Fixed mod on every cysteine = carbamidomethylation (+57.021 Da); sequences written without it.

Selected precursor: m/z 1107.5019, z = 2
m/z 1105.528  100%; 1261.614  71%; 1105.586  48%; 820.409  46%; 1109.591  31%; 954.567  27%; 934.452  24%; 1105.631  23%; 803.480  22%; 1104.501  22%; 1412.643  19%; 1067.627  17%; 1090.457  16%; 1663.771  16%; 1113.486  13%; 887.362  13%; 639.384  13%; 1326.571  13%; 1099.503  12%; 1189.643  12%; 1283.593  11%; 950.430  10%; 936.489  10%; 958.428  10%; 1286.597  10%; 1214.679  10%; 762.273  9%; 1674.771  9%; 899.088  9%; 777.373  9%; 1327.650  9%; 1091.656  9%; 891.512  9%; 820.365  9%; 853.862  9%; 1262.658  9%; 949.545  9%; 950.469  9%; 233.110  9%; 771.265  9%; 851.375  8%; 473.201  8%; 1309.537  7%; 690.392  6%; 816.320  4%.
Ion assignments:
| m/z | ion |
|---|---|
| 816.320 | b8 |
| 887.362 | b9 |
| 934.452 | y16++ |
| 1099.503 | y9-NH3 |
| 1309.537 | b13-NH3 |
| 1326.571 | b13 |
| 1327.650 | y11 |
Candidate: SSGDNFHAAPNIDHSQDFVR
Reliability: tentative
Not ruled out: none

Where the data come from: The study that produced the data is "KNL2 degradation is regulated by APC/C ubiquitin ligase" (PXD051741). This one is from Arabidopsis thaliana. Sample details: extract: IgG bead affinity purification, in-gel tryptic digest. Proteins were proteolysed with trypsin. Instrument | maXis.